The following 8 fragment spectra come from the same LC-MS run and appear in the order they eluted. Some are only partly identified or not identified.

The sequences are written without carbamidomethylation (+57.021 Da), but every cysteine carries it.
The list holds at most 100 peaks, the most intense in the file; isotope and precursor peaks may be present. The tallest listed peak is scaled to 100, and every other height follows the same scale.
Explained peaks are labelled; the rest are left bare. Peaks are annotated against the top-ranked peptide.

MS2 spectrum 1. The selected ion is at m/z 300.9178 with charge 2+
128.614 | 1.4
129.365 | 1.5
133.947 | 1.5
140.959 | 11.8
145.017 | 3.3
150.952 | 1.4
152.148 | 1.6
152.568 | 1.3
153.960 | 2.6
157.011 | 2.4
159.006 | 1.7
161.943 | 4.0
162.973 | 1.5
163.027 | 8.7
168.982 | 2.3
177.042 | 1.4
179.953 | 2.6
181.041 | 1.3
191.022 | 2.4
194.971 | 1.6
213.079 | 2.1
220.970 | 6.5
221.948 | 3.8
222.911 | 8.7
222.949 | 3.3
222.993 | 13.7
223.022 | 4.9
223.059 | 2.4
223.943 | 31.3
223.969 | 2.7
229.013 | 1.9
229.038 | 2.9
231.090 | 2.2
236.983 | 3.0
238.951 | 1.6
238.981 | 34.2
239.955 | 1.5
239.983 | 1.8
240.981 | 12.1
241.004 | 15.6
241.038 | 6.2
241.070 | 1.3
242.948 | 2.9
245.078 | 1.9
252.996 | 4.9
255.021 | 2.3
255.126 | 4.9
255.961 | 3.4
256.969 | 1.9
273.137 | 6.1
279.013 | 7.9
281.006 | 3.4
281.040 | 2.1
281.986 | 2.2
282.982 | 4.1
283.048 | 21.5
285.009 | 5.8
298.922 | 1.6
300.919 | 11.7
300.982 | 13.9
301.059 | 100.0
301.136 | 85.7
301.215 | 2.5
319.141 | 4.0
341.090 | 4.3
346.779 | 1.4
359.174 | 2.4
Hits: no peptide assigned

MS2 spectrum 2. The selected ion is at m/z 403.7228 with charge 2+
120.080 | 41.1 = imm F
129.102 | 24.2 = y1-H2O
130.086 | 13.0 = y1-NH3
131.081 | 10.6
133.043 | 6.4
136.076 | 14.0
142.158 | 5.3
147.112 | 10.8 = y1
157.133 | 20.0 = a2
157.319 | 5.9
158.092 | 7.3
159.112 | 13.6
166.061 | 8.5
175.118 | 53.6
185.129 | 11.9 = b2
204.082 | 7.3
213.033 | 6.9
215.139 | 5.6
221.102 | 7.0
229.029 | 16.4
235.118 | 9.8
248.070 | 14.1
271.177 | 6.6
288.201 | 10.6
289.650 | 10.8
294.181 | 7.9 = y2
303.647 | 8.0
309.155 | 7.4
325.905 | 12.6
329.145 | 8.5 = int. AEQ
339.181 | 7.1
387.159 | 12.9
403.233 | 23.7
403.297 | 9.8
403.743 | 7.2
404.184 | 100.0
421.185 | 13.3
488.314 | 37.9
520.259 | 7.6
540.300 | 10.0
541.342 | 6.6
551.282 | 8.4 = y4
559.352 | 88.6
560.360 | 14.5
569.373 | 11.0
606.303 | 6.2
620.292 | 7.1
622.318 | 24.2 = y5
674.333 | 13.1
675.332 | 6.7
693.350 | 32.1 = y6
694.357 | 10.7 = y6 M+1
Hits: {"LAAEQFK": "fairly confident"}
Mods: none | Elemental formula: C37H59N9O11 | Order not fixed by the main ion series: E4-Q5

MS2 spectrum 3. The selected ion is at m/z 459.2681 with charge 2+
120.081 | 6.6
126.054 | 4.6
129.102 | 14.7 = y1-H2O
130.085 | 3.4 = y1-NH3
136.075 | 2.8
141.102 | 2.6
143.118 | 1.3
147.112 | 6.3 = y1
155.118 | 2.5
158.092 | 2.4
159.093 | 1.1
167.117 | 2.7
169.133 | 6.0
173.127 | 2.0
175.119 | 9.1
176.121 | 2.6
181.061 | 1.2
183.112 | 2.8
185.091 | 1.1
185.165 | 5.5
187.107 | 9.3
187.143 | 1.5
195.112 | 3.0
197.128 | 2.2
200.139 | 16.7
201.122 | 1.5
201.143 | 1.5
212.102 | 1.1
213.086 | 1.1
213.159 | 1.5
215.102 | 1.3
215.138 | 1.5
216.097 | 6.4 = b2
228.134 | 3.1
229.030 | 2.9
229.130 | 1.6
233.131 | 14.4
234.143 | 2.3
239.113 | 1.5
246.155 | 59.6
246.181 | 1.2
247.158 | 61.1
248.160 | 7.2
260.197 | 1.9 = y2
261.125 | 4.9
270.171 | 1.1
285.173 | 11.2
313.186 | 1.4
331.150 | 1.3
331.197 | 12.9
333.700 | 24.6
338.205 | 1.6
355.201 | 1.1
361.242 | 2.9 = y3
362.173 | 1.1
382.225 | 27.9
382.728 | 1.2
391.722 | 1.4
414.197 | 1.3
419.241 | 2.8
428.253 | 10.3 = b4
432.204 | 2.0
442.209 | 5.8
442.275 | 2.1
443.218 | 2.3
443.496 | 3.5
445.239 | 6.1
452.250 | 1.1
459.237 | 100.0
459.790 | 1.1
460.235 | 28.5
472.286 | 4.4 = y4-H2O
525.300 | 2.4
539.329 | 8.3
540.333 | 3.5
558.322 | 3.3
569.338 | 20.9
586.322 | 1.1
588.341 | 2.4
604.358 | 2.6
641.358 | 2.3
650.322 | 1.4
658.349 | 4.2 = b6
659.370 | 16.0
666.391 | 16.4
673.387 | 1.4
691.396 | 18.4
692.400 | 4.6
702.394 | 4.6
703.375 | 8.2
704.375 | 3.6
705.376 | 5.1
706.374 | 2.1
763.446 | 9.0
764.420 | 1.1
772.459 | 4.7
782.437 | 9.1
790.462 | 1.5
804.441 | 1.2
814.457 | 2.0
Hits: {"NTIVETLK": "tentative"}
Looks chimeric with: M(+15.99)LTINPSK (2+, m/z 460.25): y2 234.143, b2 261.125, y3 331.197, b3 362.173, y4 445.239, y5 558.322, y6 659.370, y7 772.459

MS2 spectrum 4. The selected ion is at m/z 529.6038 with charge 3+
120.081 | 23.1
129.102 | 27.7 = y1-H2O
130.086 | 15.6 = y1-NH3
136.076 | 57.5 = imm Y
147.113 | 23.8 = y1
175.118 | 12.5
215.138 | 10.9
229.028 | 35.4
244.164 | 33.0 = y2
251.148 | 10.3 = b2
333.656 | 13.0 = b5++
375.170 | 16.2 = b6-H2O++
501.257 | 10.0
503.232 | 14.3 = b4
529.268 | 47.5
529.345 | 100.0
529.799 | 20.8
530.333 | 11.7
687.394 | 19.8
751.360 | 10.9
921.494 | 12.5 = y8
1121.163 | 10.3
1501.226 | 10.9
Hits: {"HLDHYTVYNLSPK": "fairly confident"}
Mods: none | Elemental formula: C73H107N19O21 | Order not fixed by the main ion series: H1-L2, D3-H4, T6-S11

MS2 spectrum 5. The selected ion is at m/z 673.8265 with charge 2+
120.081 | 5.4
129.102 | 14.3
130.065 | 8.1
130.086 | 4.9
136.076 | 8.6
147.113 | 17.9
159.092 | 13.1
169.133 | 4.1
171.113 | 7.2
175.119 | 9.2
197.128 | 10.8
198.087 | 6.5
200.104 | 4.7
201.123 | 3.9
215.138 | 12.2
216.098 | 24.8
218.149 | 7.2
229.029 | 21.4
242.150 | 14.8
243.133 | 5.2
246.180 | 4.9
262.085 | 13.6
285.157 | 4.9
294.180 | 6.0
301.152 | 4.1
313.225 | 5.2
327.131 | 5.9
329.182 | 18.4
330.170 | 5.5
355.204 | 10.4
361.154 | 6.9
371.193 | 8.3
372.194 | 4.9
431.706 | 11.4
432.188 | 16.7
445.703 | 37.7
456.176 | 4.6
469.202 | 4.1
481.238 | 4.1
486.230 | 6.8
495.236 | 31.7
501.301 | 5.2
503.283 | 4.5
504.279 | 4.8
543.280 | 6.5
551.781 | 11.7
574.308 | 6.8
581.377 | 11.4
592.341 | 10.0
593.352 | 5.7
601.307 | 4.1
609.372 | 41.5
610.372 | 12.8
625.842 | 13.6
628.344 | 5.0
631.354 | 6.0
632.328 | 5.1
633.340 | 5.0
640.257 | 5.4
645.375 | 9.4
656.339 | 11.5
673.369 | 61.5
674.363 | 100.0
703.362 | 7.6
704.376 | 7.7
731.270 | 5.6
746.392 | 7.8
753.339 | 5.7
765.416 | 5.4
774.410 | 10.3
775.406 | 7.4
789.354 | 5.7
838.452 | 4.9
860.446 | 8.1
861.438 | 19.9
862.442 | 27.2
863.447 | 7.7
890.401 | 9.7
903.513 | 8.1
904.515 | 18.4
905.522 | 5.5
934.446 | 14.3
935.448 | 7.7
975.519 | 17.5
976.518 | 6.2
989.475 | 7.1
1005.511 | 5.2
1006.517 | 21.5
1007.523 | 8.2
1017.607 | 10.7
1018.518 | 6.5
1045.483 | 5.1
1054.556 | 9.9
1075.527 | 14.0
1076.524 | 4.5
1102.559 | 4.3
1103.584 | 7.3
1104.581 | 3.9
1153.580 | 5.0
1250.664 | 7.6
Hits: no reliable match

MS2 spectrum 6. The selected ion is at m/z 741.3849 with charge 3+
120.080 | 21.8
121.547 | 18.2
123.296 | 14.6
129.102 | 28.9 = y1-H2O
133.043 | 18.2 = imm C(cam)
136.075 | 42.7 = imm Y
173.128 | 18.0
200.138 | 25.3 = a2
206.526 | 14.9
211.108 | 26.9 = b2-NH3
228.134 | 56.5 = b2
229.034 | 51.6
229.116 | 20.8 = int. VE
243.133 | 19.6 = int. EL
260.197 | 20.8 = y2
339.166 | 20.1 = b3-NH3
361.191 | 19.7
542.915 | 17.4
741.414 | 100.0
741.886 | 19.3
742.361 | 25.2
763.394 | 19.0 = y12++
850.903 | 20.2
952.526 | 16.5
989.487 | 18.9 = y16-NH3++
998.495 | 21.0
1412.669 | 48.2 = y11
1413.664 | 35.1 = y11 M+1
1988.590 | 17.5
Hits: {"VQQVELICEYNDLKTELK": "tentative"}

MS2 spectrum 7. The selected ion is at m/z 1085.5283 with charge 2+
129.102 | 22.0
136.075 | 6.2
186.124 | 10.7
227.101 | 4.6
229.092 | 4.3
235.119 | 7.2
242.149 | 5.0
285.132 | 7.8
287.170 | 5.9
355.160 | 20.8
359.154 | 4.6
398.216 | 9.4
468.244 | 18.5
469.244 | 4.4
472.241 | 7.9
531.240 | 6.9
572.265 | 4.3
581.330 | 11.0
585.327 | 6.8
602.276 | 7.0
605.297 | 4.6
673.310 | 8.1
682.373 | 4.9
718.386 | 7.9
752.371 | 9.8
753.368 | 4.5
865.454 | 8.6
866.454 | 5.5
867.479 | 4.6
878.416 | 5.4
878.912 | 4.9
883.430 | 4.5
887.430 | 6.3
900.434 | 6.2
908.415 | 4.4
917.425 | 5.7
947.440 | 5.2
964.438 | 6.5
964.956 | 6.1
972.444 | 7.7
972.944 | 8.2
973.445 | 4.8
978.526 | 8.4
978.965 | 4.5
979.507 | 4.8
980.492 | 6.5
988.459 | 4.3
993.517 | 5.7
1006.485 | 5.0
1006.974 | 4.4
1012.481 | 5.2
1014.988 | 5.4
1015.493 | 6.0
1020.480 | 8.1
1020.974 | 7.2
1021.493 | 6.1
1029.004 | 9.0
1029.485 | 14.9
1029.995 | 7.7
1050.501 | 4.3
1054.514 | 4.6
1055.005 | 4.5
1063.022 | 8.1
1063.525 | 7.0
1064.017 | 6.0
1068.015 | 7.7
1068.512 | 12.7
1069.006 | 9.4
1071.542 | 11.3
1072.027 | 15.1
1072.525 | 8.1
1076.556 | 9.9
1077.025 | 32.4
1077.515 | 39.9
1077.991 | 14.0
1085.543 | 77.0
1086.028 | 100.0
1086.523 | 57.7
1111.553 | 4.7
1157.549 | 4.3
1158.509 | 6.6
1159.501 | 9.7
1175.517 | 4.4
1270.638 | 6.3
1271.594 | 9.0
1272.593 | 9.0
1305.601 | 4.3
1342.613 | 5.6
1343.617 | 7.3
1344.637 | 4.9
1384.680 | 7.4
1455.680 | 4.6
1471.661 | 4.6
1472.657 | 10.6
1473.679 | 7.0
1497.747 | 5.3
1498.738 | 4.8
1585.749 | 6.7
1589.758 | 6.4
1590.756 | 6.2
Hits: not identified
Several fragments fit a peptide of similar m/z: ITEQLIEAINNGDFEAYTK (2+, m/z 1085.04): b4 472.241, b5 585.327, y10 1158.509, y11 1271.594, y13 1471.661

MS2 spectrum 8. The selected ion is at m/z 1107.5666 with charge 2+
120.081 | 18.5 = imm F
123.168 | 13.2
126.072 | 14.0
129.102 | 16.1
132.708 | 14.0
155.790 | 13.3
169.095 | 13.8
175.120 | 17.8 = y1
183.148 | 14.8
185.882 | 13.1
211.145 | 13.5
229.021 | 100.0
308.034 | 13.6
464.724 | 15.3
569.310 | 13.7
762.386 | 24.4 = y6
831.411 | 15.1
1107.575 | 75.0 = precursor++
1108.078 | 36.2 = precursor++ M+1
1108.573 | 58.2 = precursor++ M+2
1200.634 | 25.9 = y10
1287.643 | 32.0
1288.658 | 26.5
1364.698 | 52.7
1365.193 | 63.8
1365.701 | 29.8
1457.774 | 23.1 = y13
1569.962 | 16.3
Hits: {"NDVLDSLGISPDLLPEDFVR": "fairly confident"}
Mods: none | Elemental formula: C98H156N24O34 | Order not fixed by the main ion series: N1-L7, G8-S10, P11-L14, P15-V19

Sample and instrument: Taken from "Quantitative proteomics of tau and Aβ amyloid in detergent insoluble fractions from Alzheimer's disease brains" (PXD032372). Sample source (organism): Homo sapiens. Recorded for this sample: material: frontal cortex; clinical group: Alzheimer's disease. Protease used: trypsin. The peptide ions were fragmented by HCD; the mass spectrometer was Orbitrap Eclipse.